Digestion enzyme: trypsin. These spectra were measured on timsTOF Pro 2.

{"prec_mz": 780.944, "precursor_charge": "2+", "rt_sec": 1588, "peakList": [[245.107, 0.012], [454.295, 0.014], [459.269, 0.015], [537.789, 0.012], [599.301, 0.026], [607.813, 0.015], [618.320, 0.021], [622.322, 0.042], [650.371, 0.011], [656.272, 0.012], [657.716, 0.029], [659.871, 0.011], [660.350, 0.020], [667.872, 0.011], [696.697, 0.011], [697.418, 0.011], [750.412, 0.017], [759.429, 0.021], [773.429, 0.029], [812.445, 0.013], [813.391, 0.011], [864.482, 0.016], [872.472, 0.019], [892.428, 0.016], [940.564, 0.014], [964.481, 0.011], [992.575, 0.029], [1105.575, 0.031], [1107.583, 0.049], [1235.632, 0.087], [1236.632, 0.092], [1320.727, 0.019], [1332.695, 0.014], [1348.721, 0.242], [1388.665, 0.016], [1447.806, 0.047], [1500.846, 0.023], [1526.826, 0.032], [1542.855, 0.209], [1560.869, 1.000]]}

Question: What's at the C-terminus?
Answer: It is lysine (K).

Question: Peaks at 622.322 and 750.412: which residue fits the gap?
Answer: A difference of 128.090 is observed; it matches lysine (K), residue mass 128.095.

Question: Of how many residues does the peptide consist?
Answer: It has 13 residues.

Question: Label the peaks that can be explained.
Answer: {"622.322": "y5", "750.412": "y6", "1107.583": "y9", "1235.632": "y10", "618.320": "y10(2+)", "1348.721": "y11", "1447.806": "y12", "454.295": "b4", "697.418": "b6", "1560.869": "prec", "1236.632": "y10+i"}

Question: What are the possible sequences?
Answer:
- LVIQDKNKYNTPK [0.99]

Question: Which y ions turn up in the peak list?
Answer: y5, y6, y9, y10, y11 and y12.

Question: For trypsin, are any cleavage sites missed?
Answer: Number missed: 2, directly after K6 and K8.

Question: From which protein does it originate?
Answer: Large ribosomal subunit protein uL18 (RPL5, P46777), residues 36 to 48.